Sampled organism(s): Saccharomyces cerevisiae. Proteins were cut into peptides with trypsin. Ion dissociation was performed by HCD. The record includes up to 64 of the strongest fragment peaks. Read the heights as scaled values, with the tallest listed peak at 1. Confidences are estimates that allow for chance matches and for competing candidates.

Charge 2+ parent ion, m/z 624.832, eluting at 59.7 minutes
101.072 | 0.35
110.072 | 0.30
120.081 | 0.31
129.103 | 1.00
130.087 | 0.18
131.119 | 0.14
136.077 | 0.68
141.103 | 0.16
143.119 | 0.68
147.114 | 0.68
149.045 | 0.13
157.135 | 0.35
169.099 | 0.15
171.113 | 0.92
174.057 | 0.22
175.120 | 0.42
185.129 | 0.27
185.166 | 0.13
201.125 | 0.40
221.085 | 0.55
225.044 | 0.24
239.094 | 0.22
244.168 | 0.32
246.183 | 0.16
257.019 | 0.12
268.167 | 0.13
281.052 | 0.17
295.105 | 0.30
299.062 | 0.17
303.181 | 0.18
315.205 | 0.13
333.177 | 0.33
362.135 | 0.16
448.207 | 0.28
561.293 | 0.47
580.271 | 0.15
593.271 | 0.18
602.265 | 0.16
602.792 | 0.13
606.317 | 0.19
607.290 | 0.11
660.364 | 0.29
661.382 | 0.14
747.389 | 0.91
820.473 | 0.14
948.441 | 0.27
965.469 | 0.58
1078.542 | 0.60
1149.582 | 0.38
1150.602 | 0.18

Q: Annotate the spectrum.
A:
147.114: y1
333.177: y3
448.207: y4
561.293: y5
660.364: y6
747.389: y7
965.469: y8
1078.542: y9
1149.582: y10
171.113: b2
129.103: y1-H2O
130.087: y1-NH3
948.441: y8-NH3
143.119: a2
157.135: internal-AL-CO
185.129: internal-AL

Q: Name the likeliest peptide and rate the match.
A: VALW(diox)SVLDADK
Match confidence: probable

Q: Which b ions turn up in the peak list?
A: b2.

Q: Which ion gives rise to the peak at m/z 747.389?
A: The peak at m/z 747.389 belongs to y7, i.e. the last 7 residues (SVLDADK), charge 1+.

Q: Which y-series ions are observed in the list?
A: y1, y3, y4, y5, y6, y7, y8, y9 and y10.